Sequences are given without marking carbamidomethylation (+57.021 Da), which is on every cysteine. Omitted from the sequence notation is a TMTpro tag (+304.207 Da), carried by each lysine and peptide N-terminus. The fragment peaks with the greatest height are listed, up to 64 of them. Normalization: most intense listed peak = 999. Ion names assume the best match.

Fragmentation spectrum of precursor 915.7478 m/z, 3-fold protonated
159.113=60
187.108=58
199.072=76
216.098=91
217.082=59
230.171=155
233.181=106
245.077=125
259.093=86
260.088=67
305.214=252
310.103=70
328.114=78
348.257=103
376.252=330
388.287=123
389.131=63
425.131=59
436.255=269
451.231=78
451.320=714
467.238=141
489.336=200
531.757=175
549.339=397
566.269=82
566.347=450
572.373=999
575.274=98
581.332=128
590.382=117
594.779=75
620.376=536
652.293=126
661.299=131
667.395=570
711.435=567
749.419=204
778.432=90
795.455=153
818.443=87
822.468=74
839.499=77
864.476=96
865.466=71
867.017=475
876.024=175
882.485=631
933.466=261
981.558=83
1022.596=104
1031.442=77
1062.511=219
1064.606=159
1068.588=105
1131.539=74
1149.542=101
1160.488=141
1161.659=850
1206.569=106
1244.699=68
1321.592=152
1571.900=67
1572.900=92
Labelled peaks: y1 +K 451.320, y2 +D 566.347, y3 +T 667.395, y4 +Q 795.455, y5 +S 882.485, y6 +V 981.558, y7 +S 1068.588, b1 +M 436.255, b2 +L 549.339, b3 +A 620.376, b4 +E 749.419, b6 +S[Phospho]D 1031.442, b7 +E 1160.488, y4-NH3 778.432, y5-H2O 864.476, y5-NH3 865.466, b5-H3PO4 818.443, b6-H3PO4 933.466, b7-H3PO4 1062.511, b8-H3PO4 1149.542, b9-H3PO4 1206.569, b10-H3PO4 1321.592, SV-CO internal 159.113, SV internal 187.108, ES-H2O internal 199.072, SQ internal 216.098, ES internal 217.082, DE internal 245.077, EE internal 259.093, SGD internal 260.088, DESG internal 389.131, intact tag 305.214
Leading candidate: MLAES[Phospho]DESGDEESVSQTDK
Certainty: confident
Modified residues: phosphorylation on S5; Elemental formula: C96[13C]14H180N23[15N]4O49PS; Calculated mass: 2744.2233 Da; Error: -0.6 ppm; Intensity explained: 51%; Protein: Oxysterol-binding protein 1 (OSBP, P22059); Species: Homo sapiens; Neutral mass: 2744.222 Da; Residues whose order the peaks leave open: S5-D6, S8-E12

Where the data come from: The sample material stems from Homo sapiens. Sample conditions: strain: HEC-50B; material: cells; time: 12 days culture; extract: phosphopeptides (Fe-NTA enrichment); mixed conditions: wild type and MAPK14 knockout, 2D monolayer and 3D spheroid; fraction: 4. Digested with trypsin. Tandem mass spectra were obtained on Orbitrap Exploris 480 by means of HCD fragmentation.